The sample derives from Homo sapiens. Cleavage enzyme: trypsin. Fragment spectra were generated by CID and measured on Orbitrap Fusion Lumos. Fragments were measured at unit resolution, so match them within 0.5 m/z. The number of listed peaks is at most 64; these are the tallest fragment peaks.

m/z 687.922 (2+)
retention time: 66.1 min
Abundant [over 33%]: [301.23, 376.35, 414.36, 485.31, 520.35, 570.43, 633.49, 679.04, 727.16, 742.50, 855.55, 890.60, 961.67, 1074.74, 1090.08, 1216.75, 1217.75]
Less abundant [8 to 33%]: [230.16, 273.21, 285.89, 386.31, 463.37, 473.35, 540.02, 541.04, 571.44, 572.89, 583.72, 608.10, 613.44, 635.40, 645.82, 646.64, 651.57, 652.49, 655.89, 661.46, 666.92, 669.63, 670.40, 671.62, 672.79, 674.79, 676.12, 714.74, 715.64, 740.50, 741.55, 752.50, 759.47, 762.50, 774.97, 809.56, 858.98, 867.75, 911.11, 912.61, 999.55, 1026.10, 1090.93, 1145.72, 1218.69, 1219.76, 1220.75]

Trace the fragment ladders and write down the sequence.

Precursor m/z 687.922 at 2+ works out to 1373.829 Da neutral mass.

y-ion ladder, read starting at the C-terminus, from H2O plus a proton (19.018):
y1 376.35: +357.33 = K(+229.16)
y2 463.37: +87.02 = S
y3 520.35: +56.98 = G
y4 633.49: +113.14 = L/I
y5 762.50: +129.01 = E
y6 890.60: +128.10 = Q
y7 961.67: +71.07 = A
y8 1074.74: +113.07 = L/I
Intact peptide (MH+) less the final y ion: 300.10 = A with the terminal +229.16

Beginning at a proton (1.007), read the b ions from the N-terminus:
b1 301.23: +300.22 = A with the terminal +229.16
b2 414.36: +113.13 = L/I
b3 485.31: +70.95 = A
b4 613.44: +128.13 = Q
b5 742.50: +129.06 = E
b6 855.55: +113.05 = L/I
b7 912.61: +57.06 = G
b8 999.55: +86.94 = S
Between the last b ion and the whole peptide (MH+ - H2O): 357.28 = K(+229.16)

Peptide matched to the spectrum: (tmt)-AIAQELGSK(tmt), computed mass 1373.828 Da. The mass differences alone cannot distinguish L from I.

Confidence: very high
Fragment ions:
a1	273.21
b1	301.23
y1	376.35
a2	386.31
b2	414.36
y2	463.37
b3	485.31
y3	520.35
b4	613.44
y4	633.49
p-H2O++	679.04
b5	742.50
y5	762.50
b6	855.55
y6	890.60
b7	912.61
y7	961.67
b8	999.55
y8	1074.74